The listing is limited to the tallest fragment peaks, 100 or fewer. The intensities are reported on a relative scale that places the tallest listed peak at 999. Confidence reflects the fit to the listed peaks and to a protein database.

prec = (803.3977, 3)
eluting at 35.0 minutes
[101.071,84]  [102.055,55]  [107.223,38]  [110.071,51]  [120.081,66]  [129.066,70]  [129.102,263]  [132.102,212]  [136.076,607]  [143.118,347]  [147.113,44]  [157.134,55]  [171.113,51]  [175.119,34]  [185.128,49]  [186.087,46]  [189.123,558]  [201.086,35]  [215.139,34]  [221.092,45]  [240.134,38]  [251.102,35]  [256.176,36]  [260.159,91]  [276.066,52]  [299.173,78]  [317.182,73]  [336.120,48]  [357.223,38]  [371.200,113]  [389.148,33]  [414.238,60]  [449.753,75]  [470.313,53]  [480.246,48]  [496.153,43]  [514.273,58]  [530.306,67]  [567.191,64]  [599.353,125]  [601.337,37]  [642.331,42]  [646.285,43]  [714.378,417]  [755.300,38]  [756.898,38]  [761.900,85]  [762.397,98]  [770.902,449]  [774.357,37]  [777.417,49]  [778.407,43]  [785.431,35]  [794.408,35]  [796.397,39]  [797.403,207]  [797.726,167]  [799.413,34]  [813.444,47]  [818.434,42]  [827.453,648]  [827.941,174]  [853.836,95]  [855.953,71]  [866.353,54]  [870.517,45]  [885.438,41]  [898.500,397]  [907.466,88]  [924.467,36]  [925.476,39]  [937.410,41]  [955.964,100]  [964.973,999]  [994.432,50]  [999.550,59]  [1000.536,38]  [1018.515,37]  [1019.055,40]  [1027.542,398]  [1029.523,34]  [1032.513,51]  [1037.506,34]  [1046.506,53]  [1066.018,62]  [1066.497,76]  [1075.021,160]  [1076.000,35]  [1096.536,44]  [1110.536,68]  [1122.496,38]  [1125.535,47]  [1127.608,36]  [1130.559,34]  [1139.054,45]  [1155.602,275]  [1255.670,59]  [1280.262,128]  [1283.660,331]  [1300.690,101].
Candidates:
  RVTLEDLAEQQKEIGCDYGAGI, 99%
Mods: none | Calculated mass: 2407.1689 Da | Error: +1.0 ppm | Matched intensity: 75% | Taxon: Akkermansia muciniphila
Peak assignments: {"y1": 132.102, "y2": 189.123, "y3": 260.159, "y4": 317.182, "y5": 480.246, "y8": 755.300, "y11": 1125.535, "b2": 256.176, "b3": 357.223, "b4": 470.313, "b5": 599.353, "b6": 714.378, "b7": 827.453, "b7++": 414.238, "b8": 898.500, "b8++": 449.753, "b9": 1027.542, "b9++": 514.273, "b10": 1155.602, "b11": 1283.660, "b11++": 642.331, "b13++": 770.902, "b15++": 855.953, "b16++": 907.466, "b17++": 964.973, "b18++": 1046.506, "b19++": 1075.021, "b20++": 1110.536, "b21++": 1139.054, "y2-H2O": 171.113, "y4-H2O": 299.173, "b2-NH3++": 120.081, "b13-H2O++": 761.900, "b13-NH3++": 762.397, "b14-H2O++": 818.434, "b17-H2O++": 955.964, "b18-H2O++": 1037.506, "b19-H2O++": 1066.018, "b19-NH3++": 1066.497, "a9": 999.550, "a10": 1127.608, "a11": 1255.670, "p-H2O+++": 797.403, "p-NH3+++": 797.726, "int GA": 129.066, "int LA-CO": 157.134, "int LA": 185.128, "int GAG": 186.087, "int AE": 201.086, "int TL": 215.139, "int YG": 221.092, "int GCD": 276.066, "int DYG": 336.120, "int IGCD": 389.148, "immonium Q": 101.071, "immonium E": 102.055, "immonium Y": 136.076}

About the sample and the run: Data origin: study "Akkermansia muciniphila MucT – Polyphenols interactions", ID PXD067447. The biological source of the sample is Akkermansia muciniphila ATCC BAA-835. Experimental condition: strain: MucT (ATCC BAA-835); material: cells; medium: basal medium; treatment: vehicle control; time: 21 h. For digestion, trypsin was used. Acquisition details: instrument Orbitrap Exploris 480, fragmentation HCD.